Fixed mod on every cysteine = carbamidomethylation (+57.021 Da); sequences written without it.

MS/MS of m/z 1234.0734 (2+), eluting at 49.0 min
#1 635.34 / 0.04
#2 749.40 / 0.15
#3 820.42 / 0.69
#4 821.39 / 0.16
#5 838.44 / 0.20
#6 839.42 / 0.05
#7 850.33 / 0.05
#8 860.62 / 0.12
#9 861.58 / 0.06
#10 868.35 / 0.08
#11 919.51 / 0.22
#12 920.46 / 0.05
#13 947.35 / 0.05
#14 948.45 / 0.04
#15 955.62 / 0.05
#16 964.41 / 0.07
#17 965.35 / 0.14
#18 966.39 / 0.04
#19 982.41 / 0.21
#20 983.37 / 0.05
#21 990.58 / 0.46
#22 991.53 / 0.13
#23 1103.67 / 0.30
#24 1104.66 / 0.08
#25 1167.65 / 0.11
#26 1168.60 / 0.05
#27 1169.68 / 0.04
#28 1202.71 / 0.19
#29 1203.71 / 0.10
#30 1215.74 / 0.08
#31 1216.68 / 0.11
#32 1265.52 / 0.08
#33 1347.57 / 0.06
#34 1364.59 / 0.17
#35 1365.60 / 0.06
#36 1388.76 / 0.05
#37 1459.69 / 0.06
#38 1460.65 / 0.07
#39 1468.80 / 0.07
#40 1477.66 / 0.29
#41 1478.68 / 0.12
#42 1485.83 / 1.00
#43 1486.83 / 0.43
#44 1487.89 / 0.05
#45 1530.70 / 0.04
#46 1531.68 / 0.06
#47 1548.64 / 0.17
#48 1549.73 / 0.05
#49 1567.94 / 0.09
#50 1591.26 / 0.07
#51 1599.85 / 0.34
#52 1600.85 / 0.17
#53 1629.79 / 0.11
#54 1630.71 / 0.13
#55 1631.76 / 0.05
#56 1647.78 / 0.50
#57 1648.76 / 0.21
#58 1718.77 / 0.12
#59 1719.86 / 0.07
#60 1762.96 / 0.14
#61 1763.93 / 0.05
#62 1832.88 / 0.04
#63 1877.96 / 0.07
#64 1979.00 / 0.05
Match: ACEQTDYNPGEVIAVANSSVTNK (prob. 0.99)
PTMs: only the fixed ones
Theoretical neutral mass: 2466.1333 Da
Error: -0.4 ppm
Explained intensity: 87%
Cleavages seen: 13 of 22
Species: Chlamydomonas reinhardtii
Order not shown by the fragments: A1-Q4, G10-E11, S18-K23
Matched peaks:
#1 635.34 / 0.04 (y6)
#2 749.40 / 0.15 (y7)
#3 820.42 / 0.69 (y8)
#4 821.39 / 0.16 (y8 isotope)
#5 838.44 / 0.20 (none)
#6 839.42 / 0.05 (none)
#7 850.33 / 0.05 (b7-18)
#8 860.62 / 0.12 (none)
#9 861.58 / 0.06 (none)
#10 868.35 / 0.08 (b7)
#11 919.51 / 0.22 (y9)
#12 920.46 / 0.05 (y9 isotope)
#13 947.35 / 0.05 (none)
#14 948.45 / 0.04 (none)
#15 955.62 / 0.05 (none)
#16 964.41 / 0.07 (b8-18)
#17 965.35 / 0.14 (b8-17)
#18 966.39 / 0.04 (b8-17 isotope)
#19 982.41 / 0.21 (b8)
#20 983.37 / 0.05 (b8 isotope)
#21 990.58 / 0.46 (y10)
#22 991.53 / 0.13 (y10 isotope)
#23 1103.67 / 0.30 (y11)
#24 1104.66 / 0.08 (y11 isotope)
#25 1167.65 / 0.11 (none)
#26 1168.60 / 0.05 (none)
#27 1169.68 / 0.04 (none)
#28 1202.71 / 0.19 (y12)
#29 1203.71 / 0.10 (y12 isotope)
#30 1215.74 / 0.08 (none)
#31 1216.68 / 0.11 (none)
#32 1265.52 / 0.08 (b11)
#33 1347.57 / 0.06 (b12-17)
#34 1364.59 / 0.17 (b12)
#35 1365.60 / 0.06 (b12 isotope)
#36 1388.76 / 0.05 (y14)
#37 1459.69 / 0.06 (b13-18)
#38 1460.65 / 0.07 (b13-17)
#39 1468.80 / 0.07 (y15-17)
#40 1477.66 / 0.29 (b13)
#41 1478.68 / 0.12 (b13 isotope)
#42 1485.83 / 1.00 (y15)
#43 1486.83 / 0.43 (y15 isotope)
#44 1487.89 / 0.05 (none)
#45 1530.70 / 0.04 (b14-18)
#46 1531.68 / 0.06 (b14-17)
#47 1548.64 / 0.17 (b14)
#48 1549.73 / 0.05 (b14 isotope)
#49 1567.94 / 0.09 (none)
#50 1591.26 / 0.07 (none)
#51 1599.85 / 0.34 (y16)
#52 1600.85 / 0.17 (y16 isotope)
#53 1629.79 / 0.11 (b15-18)
#54 1630.71 / 0.13 (b15-17)
#55 1631.76 / 0.05 (b15-17 isotope)
#56 1647.78 / 0.50 (b15)
#57 1648.76 / 0.21 (b15 isotope)
#58 1718.77 / 0.12 (b16)
#59 1719.86 / 0.07 (b16 isotope)
#60 1762.96 / 0.14 (y17)
#61 1763.93 / 0.05 (y17 isotope)
#62 1832.88 / 0.04 (b17)
#63 1877.96 / 0.07 (y18)
#64 1979.00 / 0.05 (y19)

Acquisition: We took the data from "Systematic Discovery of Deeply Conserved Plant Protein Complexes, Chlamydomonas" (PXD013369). The sample was sourced from Chlamydomonas reinhardtii. Protein digestion was performed with trypsin. Precursors were fragmented using CID. Fragment masses are of low resolution, good to about 0.5 m/z.